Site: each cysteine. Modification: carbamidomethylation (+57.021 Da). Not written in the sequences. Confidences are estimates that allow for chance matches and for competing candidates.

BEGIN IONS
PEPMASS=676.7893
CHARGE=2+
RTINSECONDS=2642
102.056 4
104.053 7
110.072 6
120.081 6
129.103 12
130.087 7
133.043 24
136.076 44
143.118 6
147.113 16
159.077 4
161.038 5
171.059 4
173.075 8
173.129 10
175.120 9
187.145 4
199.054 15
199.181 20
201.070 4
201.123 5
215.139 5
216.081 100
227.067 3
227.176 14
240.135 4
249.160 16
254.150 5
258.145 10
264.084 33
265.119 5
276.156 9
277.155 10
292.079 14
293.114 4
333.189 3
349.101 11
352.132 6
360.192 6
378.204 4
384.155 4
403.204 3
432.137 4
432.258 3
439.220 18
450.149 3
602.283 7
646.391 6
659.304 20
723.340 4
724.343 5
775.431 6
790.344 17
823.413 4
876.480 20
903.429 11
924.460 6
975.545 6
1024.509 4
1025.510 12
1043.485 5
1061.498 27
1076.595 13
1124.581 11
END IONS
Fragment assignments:
147.113  y1
276.156  y2
439.220  y3
602.283  y4
659.304  y5
790.344  y6
903.429  y7
1061.498  y9
292.079  b2
349.101  b3
450.149  b4
129.103  y1-H2O
130.087  y1-NH3
258.145  y2-H2O
1043.485  y9-H2O
432.137  b4-H2O
133.043  a1
264.084  a2
159.077  internal GT
187.145  internal TL-CO
215.139  internal TL
265.119  internal YE-CO
293.114  internal YE
352.132  internal MGY
384.155  internal GYY
403.204  internal MGTL
102.056  imm E
104.053  imm M
136.076  imm Y
Peptide: CMGTLMGYYEK, probability 99%
Mods: only the fixed ones; Calculated mass: 1351.5611 Da; Precursor mass error: +2.2 ppm; Bond coverage: 9 of 10; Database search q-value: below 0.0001; Measured neutral mass: 1351.564 Da; Order not fixed by the main ion series: C1-M2

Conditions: Protease: trypsin. Fragmentation method: HCD.